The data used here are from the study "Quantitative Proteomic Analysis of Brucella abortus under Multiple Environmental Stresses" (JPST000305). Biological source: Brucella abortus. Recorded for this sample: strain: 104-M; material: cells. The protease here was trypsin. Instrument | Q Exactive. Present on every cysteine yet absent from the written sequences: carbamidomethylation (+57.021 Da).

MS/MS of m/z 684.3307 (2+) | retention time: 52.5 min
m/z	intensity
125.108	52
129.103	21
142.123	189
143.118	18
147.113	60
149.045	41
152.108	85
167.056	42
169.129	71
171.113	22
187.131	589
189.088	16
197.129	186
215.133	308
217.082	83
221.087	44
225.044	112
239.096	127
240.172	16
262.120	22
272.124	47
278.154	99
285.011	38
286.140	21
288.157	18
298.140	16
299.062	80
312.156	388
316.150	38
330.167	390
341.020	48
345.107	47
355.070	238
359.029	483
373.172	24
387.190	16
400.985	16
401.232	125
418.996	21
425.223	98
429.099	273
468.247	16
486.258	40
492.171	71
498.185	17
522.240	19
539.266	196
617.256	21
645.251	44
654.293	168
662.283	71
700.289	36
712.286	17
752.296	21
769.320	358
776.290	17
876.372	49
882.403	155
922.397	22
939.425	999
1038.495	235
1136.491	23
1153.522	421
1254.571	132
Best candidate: LTDVGIDDNFMK, 99%
Elemental formula: C59H94N14O21S; Mass error: +2.2 ppm; Protein match: DUF1269 domain-containing protein (BruAb2_0845, Q577E7); Position in protein: 94-105; Species: Brucella abortus; Measured neutral mass: 1366.647 Da
Fragment assignments:
147.113 y(1)
278.154 y(2)
425.223 y(3)
539.266 y(4)
654.293 y(5)
769.320 y(6)
882.403 y(7)
939.425 y(8)
1038.495 y(9)
1153.522 y(10)
1254.571 y(11)
330.167 b(3)
486.258 b(5)
129.103 y(1)-H2O
522.240 y(4)-NH3
752.296 y(6)-NH3
922.397 y(8)-NH3
1136.491 y(10)-NH3
197.129 b(2)-H2O
312.156 b(3)-H2O
468.247 b(5)-H2O
143.118 int GI-CO
171.113 int GI
189.088 int TD-CO
217.082 int TD
262.120 int NF
272.124 int DVG
286.140 int GID
298.140 int TDV-H2O
316.150 int TDV
345.107 int DDN
373.172 int TDVG
492.171 int DDNF